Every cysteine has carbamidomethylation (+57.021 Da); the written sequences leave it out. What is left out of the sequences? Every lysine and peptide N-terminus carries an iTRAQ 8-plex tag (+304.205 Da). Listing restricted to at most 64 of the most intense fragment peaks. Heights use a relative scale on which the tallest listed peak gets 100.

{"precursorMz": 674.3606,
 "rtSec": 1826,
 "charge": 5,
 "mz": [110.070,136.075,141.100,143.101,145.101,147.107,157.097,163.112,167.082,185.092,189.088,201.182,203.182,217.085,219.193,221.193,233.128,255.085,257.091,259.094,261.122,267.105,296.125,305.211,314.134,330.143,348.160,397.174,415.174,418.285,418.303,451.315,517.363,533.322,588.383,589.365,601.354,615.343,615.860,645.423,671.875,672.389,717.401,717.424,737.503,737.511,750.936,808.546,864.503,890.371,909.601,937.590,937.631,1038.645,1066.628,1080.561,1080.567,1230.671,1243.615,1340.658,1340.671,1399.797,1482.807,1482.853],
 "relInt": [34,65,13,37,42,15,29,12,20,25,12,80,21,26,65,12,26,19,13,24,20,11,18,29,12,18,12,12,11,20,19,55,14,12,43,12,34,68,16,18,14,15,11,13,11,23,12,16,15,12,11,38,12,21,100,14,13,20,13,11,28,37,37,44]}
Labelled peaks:
* 451.315 = y1
* 588.383 = y2
* 717.424 = y3
* 1080.561 = y6
* 1243.615 = y7
* 1340.671 = y8
* 737.511 = b1
* 808.546 = b2
* 937.590 = b3
* 1066.628 = b4
* 615.343 = b5++
* 1399.797 = b7
* 750.936 = b8++
* 1482.853 = b8-H2O
* 909.601 = a3
* 296.125 = internal-PSE-H2O
* 314.134 = internal-PSE
* 110.070 = immonium H
* 136.075 = immonium Y
* 305.211 = cleaved tag
Top hit: KAEEYLGTLPSETPYSEFEHK (0.99)
Mods: only the fixed ones; Chemical formula: C132[13C]21H235N34[15N]3O47; Monoisotopic mass: 3366.7752 Da; Precursor error: -2.5 ppm; Backbone bonds with an ion: 13 of 20; Taxon: Arachis hypogaea; Measured neutral mass: 3366.767 Da; Stretches of unproven order: L6-G7, L9-T13, S16-F18

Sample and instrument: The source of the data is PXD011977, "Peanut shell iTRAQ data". The analysed material came from Arachis hypogaea. Experimental condition: run type: fraction series; material: shell; extract: high-pH reversed-phase peptide fraction; itraq channels: mixed treatment conditions. Protease used: trypsin. Spectrometer: TripleTOF 5600.